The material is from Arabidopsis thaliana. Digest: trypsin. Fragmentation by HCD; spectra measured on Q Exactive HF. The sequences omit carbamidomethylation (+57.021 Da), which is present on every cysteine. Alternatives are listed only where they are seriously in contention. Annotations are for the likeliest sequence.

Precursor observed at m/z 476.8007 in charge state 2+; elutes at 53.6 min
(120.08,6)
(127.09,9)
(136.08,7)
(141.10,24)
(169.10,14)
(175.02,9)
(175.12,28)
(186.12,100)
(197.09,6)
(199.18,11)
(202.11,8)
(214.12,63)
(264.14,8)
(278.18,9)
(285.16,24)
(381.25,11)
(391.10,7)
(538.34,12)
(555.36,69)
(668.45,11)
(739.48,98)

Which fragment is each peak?
y1+: 175.12
y5+: 555.36
y5++: 278.18
y6+: 668.45
y7+: 739.48
b2+: 214.12
b3+: 285.16
y5-NH3+: 538.34
b2-NH3+: 197.09
a2+: 186.12
int(VALP): 381.25

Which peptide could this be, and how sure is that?
NVALPGLIR [high]

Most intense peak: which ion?
m/z 186.12 represents a2+, namely the first 2 residues (NV), charge 1+, minus CO.

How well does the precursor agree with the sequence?
The deviation from the calculated m/z of 476.8006 is +0.3 ppm.

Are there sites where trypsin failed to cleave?
Missed cleavages: none.